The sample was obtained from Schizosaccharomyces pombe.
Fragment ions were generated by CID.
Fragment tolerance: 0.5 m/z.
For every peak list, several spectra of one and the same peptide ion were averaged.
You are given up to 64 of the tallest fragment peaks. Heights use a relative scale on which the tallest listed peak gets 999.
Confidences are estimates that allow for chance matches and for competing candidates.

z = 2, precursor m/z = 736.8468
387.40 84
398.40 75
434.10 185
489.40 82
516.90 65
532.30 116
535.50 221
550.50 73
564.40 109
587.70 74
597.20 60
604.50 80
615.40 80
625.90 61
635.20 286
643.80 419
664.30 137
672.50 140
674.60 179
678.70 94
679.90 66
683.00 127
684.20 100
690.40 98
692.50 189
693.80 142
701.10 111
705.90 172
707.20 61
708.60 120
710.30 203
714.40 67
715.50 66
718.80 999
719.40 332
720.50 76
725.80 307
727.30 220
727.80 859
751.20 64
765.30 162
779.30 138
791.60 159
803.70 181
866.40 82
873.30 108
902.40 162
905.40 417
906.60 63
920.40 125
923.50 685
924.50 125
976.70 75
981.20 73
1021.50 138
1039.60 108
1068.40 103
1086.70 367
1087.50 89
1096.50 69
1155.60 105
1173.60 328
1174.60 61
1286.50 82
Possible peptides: {"SVLSYGTTETGSDR": "99%"}
Explained intensity: 45% | Bonds covered: 10 of 13 | Protein match: Target of rapamycin complex 1 subunit mip1 (mip1, P87141) | Organism: Schizosaccharomyces pombe
Assignments: 727.80 prec-H2O 2+; 923.50 y9; 643.80 y12 2+; 1086.70 y10; 1173.60 y11; 535.50 y5; 434.10 y4 or y8 2+; 765.30 y7; 791.60 b8-H2O; 1021.50 b10-H2O; 664.30 y6; 920.40 b9-H2O; 924.50 y9 13C; 708.60 b7; 532.30 b5-H2O; 1039.60 b10; 1155.60 y11-H2O or a12; 690.40 b7-H2O; 1087.50 y10 13C; 387.40 b4; 1286.50 y12; 866.40 y8; 550.50 b5; 1096.50 b11; 1174.60 y11 13C